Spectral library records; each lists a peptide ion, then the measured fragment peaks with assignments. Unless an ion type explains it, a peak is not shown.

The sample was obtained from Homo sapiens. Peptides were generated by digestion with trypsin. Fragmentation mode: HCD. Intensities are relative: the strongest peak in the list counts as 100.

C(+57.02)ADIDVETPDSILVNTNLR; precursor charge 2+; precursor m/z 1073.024
mz[175.118] = 9 y1
mz[201.123] = 2 SI internal
mz[204.080] = 9 a2
mz[229.118] = 7 DI internal
mz[232.074] = 18 b2
mz[288.202] = 3 y2
mz[329.090] = 2 b3-H2O
mz[344.145] = 6 DID internal
mz[347.100] = 67 b3
mz[402.244] = 5 y3
mz[432.190] = 18 a4
mz[460.184] = 13 b4
mz[503.293] = 5 y4
mz[557.203] = 6 b5-H2O
mz[575.211] = 27 b5
mz[617.334] = 36 y5
mz[646.280] = 4 a6
mz[656.269] = 5 b6-H2O
mz[674.280] = 16 b6
mz[716.400] = 13 y6
mz[803.317] = 8 b7
mz[829.487] = 21 y7
mz[886.360] = 5 b8-H2O
mz[904.362] = 9 b8
mz[942.562] = 4 y8
mz[1029.602] = 20 y9
mz[1241.683] = 100 y11
mz[1342.730] = 47 y12
mz[1471.771] = 46 y13
mz[1685.867] = 22 y15
Assignment confidence: confident, 99%

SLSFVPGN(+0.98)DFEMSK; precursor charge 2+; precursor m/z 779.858
mz[120.081] = 12 immonium F
mz[129.102] = 7 y1-H2O
mz[130.086] = 3 y1-NH3
mz[147.113] = 6 y1
mz[173.128] = 17 a2
mz[201.123] = 17 b2
mz[207.113] = 8 SF-CO internal
mz[235.107] = 12 SF internal
mz[270.144] = 20 b3-H2O
mz[288.155] = 12 b3
mz[334.176] = 5 SFV internal
mz[365.185] = 3 y3
mz[385.134] = 5 PGN(+0.98)D internal
mz[407.228] = 5 a4
mz[417.212] = 26 b4-H2O
mz[435.222] = 6 b4
mz[494.227] = 3 y4
mz[506.297] = 6 a5
mz[513.215] = 11 y9²⁺
mz[516.282] = 6 b5-H2O
mz[534.293] = 5 b5
mz[641.296] = 8 y5
mz[661.242] = 6 PGN(+0.98)DFE internal
mz[756.319] = 8 y6
mz[871.347] = 10 y7
mz[928.371] = 6 y8
mz[1007.407] = 6 y9-H2O
mz[1008.395] = 3 y9-NH3
mz[1025.422] = 100 y9
mz[1124.483] = 6 y10
Assignment confidence: confident, 99%